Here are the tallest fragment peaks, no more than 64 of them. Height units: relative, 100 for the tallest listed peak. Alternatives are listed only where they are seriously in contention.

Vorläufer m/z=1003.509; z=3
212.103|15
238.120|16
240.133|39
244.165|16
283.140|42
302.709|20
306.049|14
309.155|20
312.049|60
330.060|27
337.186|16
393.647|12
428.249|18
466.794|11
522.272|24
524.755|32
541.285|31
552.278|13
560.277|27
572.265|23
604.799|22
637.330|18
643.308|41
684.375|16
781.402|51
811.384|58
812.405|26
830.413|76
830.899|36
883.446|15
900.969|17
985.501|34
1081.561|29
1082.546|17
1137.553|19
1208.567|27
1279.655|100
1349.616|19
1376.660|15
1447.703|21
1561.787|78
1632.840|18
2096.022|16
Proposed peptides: {"K(+58.01)AQDAAPAPASAAPAAPNAPTPTAQQQPSPK": "35%"}
Peak identities:
212.103|15 = int(PN)
238.120|16 = ?
240.133|39 = b2-18
244.165|16 = y2
283.140|42 = int(APN)
302.709|20 = ?
306.049|14 = ?
309.155|20 = ?
312.049|60 = ?
330.060|27 = ?
337.186|16 = int(APAP)
393.647|12 = ?
428.249|18 = y4
466.794|11 = ?
522.272|24 = ?
524.755|32 = b11-18^2+
541.285|31 = y10^2+
552.278|13 = ?
560.277|27 = b12-18^2+
572.265|23 = b5
604.799|22 = b13^2+
637.330|18 = ?
643.308|41 = b6
684.375|16 = y6
781.402|51 = y15^2+
811.384|58 = b8
812.405|26 = ?
830.413|76 = ?
830.899|36 = ?
883.446|15 = y8
900.969|17 = y18^2+
985.501|34 = ?
1081.561|29 = y10
1082.546|17 = ?
1137.553|19 = b12
1208.567|27 = b13
1279.655|100 = y12
1349.616|19 = ?
1376.660|15 = b15
1447.703|21 = b16
1561.787|78 = y15
1632.840|18 = y16
2096.022|16 = ?

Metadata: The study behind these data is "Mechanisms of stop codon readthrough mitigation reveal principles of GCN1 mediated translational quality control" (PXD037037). The study's record names Caenorhabditis elegans and Homo sapiens. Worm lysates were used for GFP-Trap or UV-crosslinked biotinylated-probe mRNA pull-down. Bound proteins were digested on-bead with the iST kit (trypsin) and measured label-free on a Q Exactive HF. Digestion enzyme: trypsin. Instrument: Q Exactive HF; fragmentation: HCD.